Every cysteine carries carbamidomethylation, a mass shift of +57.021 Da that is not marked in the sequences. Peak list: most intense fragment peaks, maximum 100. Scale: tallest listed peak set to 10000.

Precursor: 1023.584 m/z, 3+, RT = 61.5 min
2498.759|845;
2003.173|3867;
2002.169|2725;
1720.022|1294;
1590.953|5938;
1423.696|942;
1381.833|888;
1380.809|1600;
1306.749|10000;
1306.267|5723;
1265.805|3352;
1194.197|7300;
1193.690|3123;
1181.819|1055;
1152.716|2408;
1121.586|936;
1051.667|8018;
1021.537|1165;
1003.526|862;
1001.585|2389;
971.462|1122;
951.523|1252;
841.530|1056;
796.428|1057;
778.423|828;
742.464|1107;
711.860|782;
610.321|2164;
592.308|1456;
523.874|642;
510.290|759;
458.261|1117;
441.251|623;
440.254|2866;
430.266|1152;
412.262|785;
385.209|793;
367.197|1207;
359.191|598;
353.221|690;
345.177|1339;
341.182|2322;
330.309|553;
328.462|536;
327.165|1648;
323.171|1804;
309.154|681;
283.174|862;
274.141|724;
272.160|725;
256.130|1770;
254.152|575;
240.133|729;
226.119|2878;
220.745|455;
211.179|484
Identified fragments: internal PQ at 226.119; b3-H2O at 254.152; internal SSV-H2O at 256.130; b3 at 272.160; internal SSV at 274.141; internal PGK at 283.174; internal PQP at 323.171; b4-H2O at 341.182; b4 at 359.191; internal PSSL at 385.209; a5 at 430.266; b5-H2O at 440.254; b5 at 458.261; internal PQPSSL at 610.321; y6 at 742.464; y7 at 841.530; y18²⁺ at 1001.585; y9 at 1051.667; y10 at 1152.716; y22²⁺ at 1193.690; y22²⁺+i at 1194.197; y11 at 1265.805; y24²⁺ at 1306.267; y12 at 1380.809; y14 at 1590.953; y15 at 1720.022; y18 at 2002.169; y18+i at 2003.173
Hits:
1. ALSSVPQPSSLPGKEPLDITPLVQLQVVR [0.90]
Calculated monoisotopic mass: 3067.7281 Da
Intensity explained: 67%
Bond coverage: 13 of 28
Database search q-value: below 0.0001
Protein match: Ribosomal protein YmL11, mitochondrial (FUG_LOCUS55406, A0A2H3FNG9)
Organism: Gibberella zeae
Precursor neutral mass: 3067.730 Da
Residues the ladder does not order: A1-S3, P6-Q7, P8-L11, P12-K14, P16-L17, P21-L22, Q24-R29

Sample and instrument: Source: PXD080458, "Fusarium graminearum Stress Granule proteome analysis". The sample originates from Fusarium graminearum. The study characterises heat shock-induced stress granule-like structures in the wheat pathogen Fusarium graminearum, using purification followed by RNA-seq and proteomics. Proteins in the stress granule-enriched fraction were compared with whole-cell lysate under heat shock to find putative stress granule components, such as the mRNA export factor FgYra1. Recorded for this sample: extract: stress granule-enriched fraction. Digestion was done with trypsin. Which instrument? Q Exactive.